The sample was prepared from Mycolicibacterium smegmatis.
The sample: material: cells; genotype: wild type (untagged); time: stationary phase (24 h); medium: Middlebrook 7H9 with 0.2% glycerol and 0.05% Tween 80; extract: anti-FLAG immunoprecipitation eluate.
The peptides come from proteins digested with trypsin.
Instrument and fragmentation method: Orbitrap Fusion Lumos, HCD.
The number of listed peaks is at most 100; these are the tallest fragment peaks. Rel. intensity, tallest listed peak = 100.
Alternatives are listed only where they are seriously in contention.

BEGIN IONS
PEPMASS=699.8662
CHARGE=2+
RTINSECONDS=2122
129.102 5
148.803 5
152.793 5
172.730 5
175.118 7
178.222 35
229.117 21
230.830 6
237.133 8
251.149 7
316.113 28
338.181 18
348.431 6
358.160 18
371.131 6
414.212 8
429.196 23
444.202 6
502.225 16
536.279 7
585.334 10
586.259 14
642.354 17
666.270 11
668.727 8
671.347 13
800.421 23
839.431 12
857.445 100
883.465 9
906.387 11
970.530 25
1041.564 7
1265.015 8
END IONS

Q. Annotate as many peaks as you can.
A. 857.445 (y9); 316.113 (internal-DEA); 970.530 (y10); 800.421 (y8); 429.196 (b4); 229.117 (b2); 358.160 (b3); 642.354 (y6); 839.431 (y9-H2O); 585.334 (y5); 175.118 (y1); 1041.564 (y11)

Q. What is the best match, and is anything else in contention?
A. {"LDEALGGTGPLAER": 0.99}

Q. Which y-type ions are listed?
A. y1, y5, y6, y8, y9, y10 and y11.

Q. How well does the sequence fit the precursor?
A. The calculated value is m/z 699.8648, and the resulting error is +2.0 ppm.

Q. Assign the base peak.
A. The ion observed at m/z 857.445 is y9. It represents the last 9 residues (GGTGPLAER), charge 1+.